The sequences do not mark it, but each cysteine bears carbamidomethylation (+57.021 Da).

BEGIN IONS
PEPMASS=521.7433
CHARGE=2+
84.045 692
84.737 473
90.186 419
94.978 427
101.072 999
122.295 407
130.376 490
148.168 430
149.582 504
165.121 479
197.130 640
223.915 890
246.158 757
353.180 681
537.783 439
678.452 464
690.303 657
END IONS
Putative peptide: [-17.0265]-QLQAEEDAR
How sure: 90%
Monoisotopic mass: 1041.4727 Da | Mass error: -0.6 ppm | Matched intensity: 45% | Cleavages seen: 2 of 8 | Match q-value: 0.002 | Source protein: WW domain-containing protein (SMACR_02378, A0A8S8ZMV2) | Location: 110-118 | Precursor neutral mass: 1041.472 Da
Peak labels: y(2) 246.158, y(6) 690.303, b(3) 353.180, a(1) 84.045, a(2) 197.130, Q immonium 101.072

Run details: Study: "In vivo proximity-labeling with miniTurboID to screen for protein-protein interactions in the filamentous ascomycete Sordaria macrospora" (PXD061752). In terms of species, the sample is from Sordaria macrospora. The sample: material: mycelium, biotin affinity-enriched proteins; medium: Biomalt maize medium. Digested with trypsin. Tandem mass spectra were obtained on Q Exactive HF. Fragments with a clear isotope pattern were recalculated as singly charged ions.